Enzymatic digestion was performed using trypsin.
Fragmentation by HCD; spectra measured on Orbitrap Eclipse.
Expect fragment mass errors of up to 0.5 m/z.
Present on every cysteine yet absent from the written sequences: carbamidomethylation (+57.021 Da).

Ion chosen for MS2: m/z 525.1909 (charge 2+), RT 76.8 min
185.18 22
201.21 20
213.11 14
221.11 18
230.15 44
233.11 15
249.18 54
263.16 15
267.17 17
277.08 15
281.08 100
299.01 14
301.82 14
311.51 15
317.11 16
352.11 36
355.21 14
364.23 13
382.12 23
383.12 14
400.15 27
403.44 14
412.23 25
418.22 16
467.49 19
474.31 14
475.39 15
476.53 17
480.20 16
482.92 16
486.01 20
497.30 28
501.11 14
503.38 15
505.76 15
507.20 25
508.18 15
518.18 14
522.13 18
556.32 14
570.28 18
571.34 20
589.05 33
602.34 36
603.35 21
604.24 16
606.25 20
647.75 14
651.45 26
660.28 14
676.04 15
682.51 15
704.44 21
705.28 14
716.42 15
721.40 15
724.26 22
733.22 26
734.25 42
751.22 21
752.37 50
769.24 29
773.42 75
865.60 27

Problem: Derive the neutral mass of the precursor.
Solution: In daltons, 1048.367, from (m/z − 1.00728) × 2.

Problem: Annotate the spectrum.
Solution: y2 +MM 281.08; y4 +GY 501.11; y6 +TM 733.22; b2 +DN 230.15; b3 +S 317.11; b4 +T 418.22; b6 +MG 606.25; b7 +Y 769.24; y2-H2O 263.16; b2-NH3 213.11; b3-H2O 299.01; b4-H2O 400.15; b7-H2O 751.22

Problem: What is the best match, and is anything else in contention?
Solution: DNSTMGYMM (firm)

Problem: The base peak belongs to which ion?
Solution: m/z 281.08, ion y2, the last 2 residues (MM), charge 1+.

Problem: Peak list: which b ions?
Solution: b2, b3, b4, b6 and b7.